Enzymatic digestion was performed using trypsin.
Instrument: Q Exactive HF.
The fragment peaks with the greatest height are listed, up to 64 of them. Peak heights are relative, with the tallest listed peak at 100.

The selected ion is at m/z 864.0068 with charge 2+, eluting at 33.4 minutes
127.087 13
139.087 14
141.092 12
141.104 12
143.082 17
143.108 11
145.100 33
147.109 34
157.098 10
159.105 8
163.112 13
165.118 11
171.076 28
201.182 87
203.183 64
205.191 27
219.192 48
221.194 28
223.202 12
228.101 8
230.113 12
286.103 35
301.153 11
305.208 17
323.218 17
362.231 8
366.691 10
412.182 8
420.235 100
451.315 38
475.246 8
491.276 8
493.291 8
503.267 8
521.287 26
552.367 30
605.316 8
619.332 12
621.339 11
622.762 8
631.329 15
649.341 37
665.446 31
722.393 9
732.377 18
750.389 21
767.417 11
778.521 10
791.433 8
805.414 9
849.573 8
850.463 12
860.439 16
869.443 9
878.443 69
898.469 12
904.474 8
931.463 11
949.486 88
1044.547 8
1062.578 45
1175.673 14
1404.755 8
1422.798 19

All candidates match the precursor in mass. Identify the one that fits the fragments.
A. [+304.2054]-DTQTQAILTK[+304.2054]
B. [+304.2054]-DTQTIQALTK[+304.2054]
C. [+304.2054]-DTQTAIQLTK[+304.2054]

A, that is, [+304.2054]-DTQTQAILTK[+304.2054]. Tally of matched b and y ions: 13 for A, 9 for B and 9 for C.

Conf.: almost certain, 99%
Interpreted peaks:
230.113  TQ internal
305.208  intact tag
420.235  b1
451.315  y1
493.291  a2
503.267  b2-H2O
521.287  b2
552.367  y2
621.339  a3
631.329  b3-H2O
649.341  b3
665.446  y3
722.393  a4
732.377  b4-H2O
750.389  b4
778.521  y4
849.573  y5
860.439  b5-H2O
878.443  b5
931.463  b6-H2O
949.486  b6
1044.547  b7-H2O
1062.578  b7
1175.673  b8